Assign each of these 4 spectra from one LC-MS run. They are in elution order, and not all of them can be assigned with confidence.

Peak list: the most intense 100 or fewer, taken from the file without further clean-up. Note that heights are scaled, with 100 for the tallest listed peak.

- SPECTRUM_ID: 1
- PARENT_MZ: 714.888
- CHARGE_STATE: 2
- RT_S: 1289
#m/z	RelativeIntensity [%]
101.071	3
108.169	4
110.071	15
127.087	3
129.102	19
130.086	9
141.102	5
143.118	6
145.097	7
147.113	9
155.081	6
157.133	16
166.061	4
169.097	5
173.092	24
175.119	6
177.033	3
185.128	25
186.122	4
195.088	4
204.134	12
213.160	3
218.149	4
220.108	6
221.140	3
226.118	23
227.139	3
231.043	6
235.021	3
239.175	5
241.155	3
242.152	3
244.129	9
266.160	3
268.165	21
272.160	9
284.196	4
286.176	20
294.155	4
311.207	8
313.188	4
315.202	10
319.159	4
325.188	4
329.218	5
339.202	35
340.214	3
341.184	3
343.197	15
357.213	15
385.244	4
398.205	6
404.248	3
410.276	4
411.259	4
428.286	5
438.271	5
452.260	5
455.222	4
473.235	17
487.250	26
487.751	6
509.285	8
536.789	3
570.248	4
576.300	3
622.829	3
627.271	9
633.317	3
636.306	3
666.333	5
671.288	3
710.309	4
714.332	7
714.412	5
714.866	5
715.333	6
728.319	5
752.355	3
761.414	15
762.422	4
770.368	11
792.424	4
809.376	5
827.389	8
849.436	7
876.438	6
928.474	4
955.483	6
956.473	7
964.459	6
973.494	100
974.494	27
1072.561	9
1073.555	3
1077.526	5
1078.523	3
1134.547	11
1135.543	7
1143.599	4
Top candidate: IATAVPDK[+57.0215]NDTVK (prob. 0.45) / IATAVPDKND[+57.0215]TVK (prob. 0.20) / something unlisted (prob. 0.35)
Neutral mass: 1427.761 Da
Ion assignments under the best match:
147.113 y1
576.300 y5
761.414 y6
876.438 y7
973.494 y8
487.250 y8^2
1072.561 y9
536.789 y9^2
1143.599 y10
622.829 y11^2
185.128 b2
286.176 b3
357.213 b4
129.102 y1-18
130.086 y1-17
329.218 y3-18
955.483 y8-18
956.473 y8-17
268.165 b3-18
339.202 b4-18
438.271 b5-18
633.317 b12-17^2
157.133 a2
145.097 internal AT-28
155.081 internal AT-18
173.092 internal AT
226.118 internal ATA-18
244.129 internal ATA
272.160 internal TAV
343.197 internal ATAV
398.205 internal PDK[+57.0215]
627.271 internal PDK[+57.0215]ND
728.319 internal PDK[+57.0215]NDT
487.751 y8^2 M+1
762.422 y6 M+1
974.494 y8 M+1
1073.555 y9 M+1

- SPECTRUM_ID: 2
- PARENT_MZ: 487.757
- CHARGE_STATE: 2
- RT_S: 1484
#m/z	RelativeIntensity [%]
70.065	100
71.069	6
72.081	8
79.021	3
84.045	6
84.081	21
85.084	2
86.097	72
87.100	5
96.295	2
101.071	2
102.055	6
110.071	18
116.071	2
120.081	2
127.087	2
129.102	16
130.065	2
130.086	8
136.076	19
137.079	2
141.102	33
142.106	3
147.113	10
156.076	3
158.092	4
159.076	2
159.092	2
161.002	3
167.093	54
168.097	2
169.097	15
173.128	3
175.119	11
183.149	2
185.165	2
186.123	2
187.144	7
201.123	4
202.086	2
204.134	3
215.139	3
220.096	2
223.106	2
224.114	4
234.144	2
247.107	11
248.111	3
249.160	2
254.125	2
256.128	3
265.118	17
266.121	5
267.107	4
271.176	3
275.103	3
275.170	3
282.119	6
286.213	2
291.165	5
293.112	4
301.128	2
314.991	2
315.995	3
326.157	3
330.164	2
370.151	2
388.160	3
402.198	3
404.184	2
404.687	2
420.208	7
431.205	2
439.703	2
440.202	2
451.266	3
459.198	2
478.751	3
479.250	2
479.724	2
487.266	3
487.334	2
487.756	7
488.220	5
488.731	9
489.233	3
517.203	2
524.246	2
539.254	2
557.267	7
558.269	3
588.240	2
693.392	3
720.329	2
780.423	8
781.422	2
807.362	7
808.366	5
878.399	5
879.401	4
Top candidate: H[+57.0215]SIEYLR (prob. 0.35) / [+57.0215]-HSIEYLR (prob. 0.35) / something unlisted (prob. 0.30)
Neutral mass: 973.499 Da
Ion assignments under the best match:
175.119 y1
451.266 y3
693.392 y5
780.423 y6
282.119 b2
524.246 b4
158.092 y1-17
271.176 y2-17
167.093 a1
254.125 a2
478.751 precursor-18^2
487.756 precursor^2
330.164 internal SIE
84.045 immonium E-18
86.097 immonium L/I
102.055 immonium E
110.071 immonium H
136.076 immonium Y
87.100 immonium L/I M+1
137.079 immonium Y M+1
168.097 a1 M+1
479.250 precursor-18^2 M+1
781.422 y6 M+1

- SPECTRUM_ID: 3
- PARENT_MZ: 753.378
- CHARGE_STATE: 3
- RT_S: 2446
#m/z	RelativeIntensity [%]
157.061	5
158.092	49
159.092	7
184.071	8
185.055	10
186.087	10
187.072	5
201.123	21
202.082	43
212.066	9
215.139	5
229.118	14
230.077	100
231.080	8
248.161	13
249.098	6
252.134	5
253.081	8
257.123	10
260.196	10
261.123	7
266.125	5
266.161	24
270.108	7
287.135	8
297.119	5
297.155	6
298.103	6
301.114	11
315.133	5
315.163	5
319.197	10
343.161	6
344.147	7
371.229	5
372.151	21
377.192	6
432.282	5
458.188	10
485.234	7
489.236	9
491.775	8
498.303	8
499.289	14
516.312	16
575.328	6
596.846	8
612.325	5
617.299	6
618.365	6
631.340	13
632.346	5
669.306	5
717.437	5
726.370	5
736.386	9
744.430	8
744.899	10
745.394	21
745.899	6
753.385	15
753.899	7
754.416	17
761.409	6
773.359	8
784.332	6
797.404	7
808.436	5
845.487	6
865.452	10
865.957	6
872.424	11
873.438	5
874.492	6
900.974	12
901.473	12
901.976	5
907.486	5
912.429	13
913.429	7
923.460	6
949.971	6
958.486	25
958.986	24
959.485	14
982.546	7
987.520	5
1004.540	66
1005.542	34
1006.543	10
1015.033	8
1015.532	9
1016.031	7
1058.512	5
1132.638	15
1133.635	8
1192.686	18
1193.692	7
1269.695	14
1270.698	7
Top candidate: [+57.0215]-GDIDANAFQHKPYLDQQLK (prob. 0.70) / something unlisted (prob. 0.30)
Neutral mass: 2257.112 Da
Ion assignments:
260.196 y2
516.312 y4
631.340 y5
744.430 y6
907.486 y7
1004.540 y8
1132.638 y9
1269.695 y10
808.436 y13^2
865.452 y14^2
900.974 y15^2
958.486 y16^2
1015.033 y17^2
230.077 b2
343.161 b3
458.188 b4
371.229 y3-17
498.303 y4-18
499.289 y4-17
987.520 y8-17
949.971 y16-17^2
212.066 b2-18
202.082 a2
315.163 a3
158.092 internal AN-28
186.087 internal AN
187.072 internal DA
201.123 internal DI-28
229.118 internal DI
257.123 internal QQ
261.123 internal PY
266.125 internal QH
266.161 internal HK
301.114 internal DAN
344.147 internal DID
372.151 internal DQQ
485.234 internal LDQQ
489.236 internal PYLD
231.080 b2 M+1
632.346 y5 M+1
865.957 y14^2 M+1
901.473 y15^2 M+1
901.976 y15^2 M+2
958.986 y16^2 M+1
959.485 y16^2 M+2
1005.542 y8 M+1
1006.543 y8 M+2
1015.532 y17^2 M+1
1016.031 y17^2 M+2
1133.635 y9 M+1
1270.698 y10 M+1

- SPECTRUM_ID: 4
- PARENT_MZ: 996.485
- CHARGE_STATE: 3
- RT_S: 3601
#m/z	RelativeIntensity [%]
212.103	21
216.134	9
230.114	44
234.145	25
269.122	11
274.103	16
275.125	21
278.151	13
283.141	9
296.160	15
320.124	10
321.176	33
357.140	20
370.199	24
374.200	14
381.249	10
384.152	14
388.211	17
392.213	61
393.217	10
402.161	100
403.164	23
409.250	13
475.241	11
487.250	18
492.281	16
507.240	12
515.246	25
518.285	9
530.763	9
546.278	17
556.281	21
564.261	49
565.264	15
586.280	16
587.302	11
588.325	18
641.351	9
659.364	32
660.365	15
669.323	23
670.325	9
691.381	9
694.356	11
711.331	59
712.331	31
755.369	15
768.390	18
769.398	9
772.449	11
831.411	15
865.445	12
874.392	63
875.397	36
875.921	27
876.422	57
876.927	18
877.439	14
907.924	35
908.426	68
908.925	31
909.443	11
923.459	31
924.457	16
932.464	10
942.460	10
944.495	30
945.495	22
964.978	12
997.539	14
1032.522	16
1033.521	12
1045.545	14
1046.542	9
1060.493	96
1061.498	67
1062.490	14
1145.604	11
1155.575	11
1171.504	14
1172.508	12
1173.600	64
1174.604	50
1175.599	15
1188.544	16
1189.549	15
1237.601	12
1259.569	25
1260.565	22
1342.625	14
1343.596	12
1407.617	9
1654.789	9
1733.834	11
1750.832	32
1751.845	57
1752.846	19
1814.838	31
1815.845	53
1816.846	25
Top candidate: [+57.0215]-ATGDIATVHHLPPTLM[+15.9949]AQWYFGDASSK (prob. 0.75) / something unlisted (prob. 0.25)
Neutral mass: 2986.433 Da
Ion assignments:
234.145 y2
321.176 y3
392.213 y4
507.240 y5
564.261 y6
711.331 y7
874.392 y8
1259.569 y11
1814.838 y16
907.924 y16^2
230.114 b2
402.161 b4
515.246 b5
586.280 b6
923.459 b9
530.763 b10^2
1173.600 b11
587.302 b11^2
216.134 y2-18
374.200 y4-18
1171.504 y10-17
1750.832 y16-64
875.921 y16-64^2
212.103 b2-18
269.122 b3-18
384.152 b4-18
669.323 b7-18
768.390 b8-18
487.250 a5
1145.604 a11
274.103 internal TGD
275.125 internal HH
278.151 internal PPT-18
296.160 internal PPT
320.124 internal FGD
388.211 internal HHL
475.241 internal TVHH
556.281 internal PPTLM[+15.9949]
393.217 y4 M+1
403.164 b4 M+1
565.264 y6 M+1
670.325 b7-18 M+1
712.331 y7 M+1
769.398 b8-18 M+1
875.397 y8 M+1
908.426 y16^2 M+1
908.925 y16^2 M+2
924.457 b9 M+1
1172.508 y10-17 M+1
1174.604 b11 M+1
1175.599 b11 M+2
1260.565 y11 M+1
1751.845 y16-64 M+1
1752.846 y16-64 M+2
1815.845 y16 M+1
1816.846 y16 M+2

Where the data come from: The analysed material came from Escherichia coli. The proteins were cleaved with trypsin. Run on Q Exactive, fragmented with HCD.